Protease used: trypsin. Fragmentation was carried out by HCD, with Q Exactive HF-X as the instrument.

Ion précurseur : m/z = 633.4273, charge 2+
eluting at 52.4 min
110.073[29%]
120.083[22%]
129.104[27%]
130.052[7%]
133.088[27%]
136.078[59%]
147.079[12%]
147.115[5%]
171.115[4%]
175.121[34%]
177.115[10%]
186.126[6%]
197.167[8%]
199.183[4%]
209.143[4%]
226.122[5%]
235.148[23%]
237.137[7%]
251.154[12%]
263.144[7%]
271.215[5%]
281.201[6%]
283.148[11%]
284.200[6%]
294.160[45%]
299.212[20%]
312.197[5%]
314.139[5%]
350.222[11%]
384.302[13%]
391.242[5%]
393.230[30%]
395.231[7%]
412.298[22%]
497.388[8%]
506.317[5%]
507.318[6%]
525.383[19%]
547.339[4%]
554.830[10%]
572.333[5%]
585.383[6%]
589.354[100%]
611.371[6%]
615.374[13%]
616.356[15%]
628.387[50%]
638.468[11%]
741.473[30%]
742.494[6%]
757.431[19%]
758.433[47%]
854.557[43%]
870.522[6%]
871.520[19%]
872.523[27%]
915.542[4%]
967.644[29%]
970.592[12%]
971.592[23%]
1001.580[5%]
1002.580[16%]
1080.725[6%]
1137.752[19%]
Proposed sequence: KGIIIIPLSGVR
Probability correct: 99%
Modifications: none
Calculated monoisotopic mass: 1264.8231 Da
Mass error: +13.4 ppm
Cleavages seen: 7 of 11
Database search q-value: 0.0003
Order taken from the database: P7-V11
Peak identities: 175.12 (y1), 186.13 (b2), 271.22 (a3), 281.20 (b3-18), 284.20 (internal GII), 299.21 (b3), 384.30 (a4), 412.30 (b4), 497.39 (a5), 525.38 (b5), 628.39 (y6), 638.47 (b6), 741.47 (y7), 854.56 (y8), 967.64 (y9), 1080.73 (y10), 1137.75 (y11)